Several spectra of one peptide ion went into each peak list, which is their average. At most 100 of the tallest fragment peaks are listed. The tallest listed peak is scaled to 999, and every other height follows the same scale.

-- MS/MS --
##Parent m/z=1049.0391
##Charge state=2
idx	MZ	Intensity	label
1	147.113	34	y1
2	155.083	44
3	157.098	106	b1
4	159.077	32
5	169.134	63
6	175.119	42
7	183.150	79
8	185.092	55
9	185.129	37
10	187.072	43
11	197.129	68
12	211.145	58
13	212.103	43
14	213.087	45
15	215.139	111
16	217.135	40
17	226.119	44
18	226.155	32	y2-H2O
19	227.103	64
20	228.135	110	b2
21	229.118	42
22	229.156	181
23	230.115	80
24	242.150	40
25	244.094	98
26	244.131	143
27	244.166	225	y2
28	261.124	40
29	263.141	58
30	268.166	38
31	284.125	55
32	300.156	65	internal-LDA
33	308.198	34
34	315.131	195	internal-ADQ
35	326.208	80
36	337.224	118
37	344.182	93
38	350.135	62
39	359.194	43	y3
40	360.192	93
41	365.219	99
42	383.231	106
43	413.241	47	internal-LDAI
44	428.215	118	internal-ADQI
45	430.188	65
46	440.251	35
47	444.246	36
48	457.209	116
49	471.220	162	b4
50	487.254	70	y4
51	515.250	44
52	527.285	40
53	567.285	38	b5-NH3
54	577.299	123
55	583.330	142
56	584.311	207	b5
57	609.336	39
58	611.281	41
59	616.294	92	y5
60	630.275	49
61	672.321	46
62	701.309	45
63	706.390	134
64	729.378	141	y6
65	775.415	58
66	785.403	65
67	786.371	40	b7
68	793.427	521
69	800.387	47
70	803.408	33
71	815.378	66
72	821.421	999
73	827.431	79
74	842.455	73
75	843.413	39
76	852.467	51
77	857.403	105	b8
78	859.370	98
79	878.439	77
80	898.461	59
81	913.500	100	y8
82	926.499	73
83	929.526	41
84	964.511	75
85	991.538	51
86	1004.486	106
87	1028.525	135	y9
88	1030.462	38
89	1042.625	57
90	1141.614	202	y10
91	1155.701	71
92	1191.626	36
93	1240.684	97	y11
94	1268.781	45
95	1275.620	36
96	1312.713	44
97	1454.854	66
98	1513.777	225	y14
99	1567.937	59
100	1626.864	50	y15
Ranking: {"[+43.0058]-IADQISDAVLDAILEQDPK": "99%"}
Mods: carbamylation on the N-terminus; Theoretical neutral mass: 2096.0637 Da; Intensity explained: 29%; Protein: S-adenosylmethionine synthase (metK, P0A817); Location: 19-37; Order taken from the database: D3-Q4, S6-D7, A12-I13

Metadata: The sample was obtained from Escherichia coli. The experiment used HCD for fragmentation.